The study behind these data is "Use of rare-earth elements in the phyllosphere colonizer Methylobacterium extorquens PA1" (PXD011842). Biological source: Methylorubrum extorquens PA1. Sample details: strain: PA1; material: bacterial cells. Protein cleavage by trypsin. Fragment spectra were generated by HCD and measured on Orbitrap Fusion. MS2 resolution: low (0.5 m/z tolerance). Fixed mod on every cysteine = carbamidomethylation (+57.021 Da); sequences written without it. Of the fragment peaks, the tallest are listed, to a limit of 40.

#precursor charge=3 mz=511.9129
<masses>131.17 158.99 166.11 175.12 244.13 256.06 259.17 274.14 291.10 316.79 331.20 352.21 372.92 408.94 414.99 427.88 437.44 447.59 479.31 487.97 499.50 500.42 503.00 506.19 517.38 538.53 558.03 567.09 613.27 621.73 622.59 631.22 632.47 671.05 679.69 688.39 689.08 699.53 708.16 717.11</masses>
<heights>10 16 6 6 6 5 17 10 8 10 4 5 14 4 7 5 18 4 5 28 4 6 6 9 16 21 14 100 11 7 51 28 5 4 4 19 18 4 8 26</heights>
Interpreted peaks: 567.09 [y11++], 631.22 [y12++], 487.97 [y9++], 717.11 [y14++], 538.53 [y10++], 688.39 [y13++], 437.44 [y8++], 259.17 [y4++], 517.38 [y4], 158.99 [b2], 558.03 [y11-H2O++], 274.14 [b3], 316.79 [y5++], 131.17 [a2], 506.19 [prec-H2O+++], 175.12 [y1], 166.11 [y2++], 256.06 [b3-H2O], 352.21 [y6++], 408.94 [y7++]
Assignment: TGDQGTTGLAN(+0.98)GERR (99%)
From protein: Corrinoid adenosyltransferase (meaD, A0A2N9AUP8)
Residues: 11-25
Taxon: Methylorubrum extorquens
Precursor neutral mass: 1532.717 Da
Residues the ladder does not order: G12-E13